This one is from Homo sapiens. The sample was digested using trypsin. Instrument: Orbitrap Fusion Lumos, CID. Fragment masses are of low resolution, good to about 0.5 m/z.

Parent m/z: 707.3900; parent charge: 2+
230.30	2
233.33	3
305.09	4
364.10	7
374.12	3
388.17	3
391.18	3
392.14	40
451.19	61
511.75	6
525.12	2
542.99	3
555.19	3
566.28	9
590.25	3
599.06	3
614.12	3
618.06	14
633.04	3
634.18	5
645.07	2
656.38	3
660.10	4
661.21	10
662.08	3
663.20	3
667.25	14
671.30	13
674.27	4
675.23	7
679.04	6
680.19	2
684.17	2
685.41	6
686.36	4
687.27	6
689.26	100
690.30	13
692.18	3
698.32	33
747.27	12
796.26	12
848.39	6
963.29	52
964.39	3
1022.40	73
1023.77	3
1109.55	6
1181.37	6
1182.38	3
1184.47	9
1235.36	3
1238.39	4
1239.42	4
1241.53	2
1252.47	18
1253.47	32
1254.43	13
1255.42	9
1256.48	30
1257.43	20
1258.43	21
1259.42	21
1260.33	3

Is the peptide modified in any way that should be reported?
Yep: a TMTpro tag on the N-terminus and a TMTpro tag on K7.

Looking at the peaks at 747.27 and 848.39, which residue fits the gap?
The distance between the peaks is 101.12, which fits the residue mass of threonine (T), 101.05.

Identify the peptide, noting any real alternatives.
- (+304.21)-SPEETDK(+304.21) | good, 90%

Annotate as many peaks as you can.
m/z 451.19: y1
m/z 566.28: y2
m/z 667.25: y3
m/z 796.26: y4
m/z 1022.40: y6
m/z 511.75: y6++
m/z 392.14: b1
m/z 618.06: b3
m/z 747.27: b4
m/z 848.39: b5
m/z 963.29: b6
m/z 364.10: a1
m/z 590.25: a3
m/z 698.32: precursor-H2O++
m/z 964.39: b6 M+1

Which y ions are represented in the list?
y1, y2, y3, y4 and y6.

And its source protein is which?
Syndecan-2 (SDC2, P34741), residues 103 to 109.

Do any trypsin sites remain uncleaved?
There are none.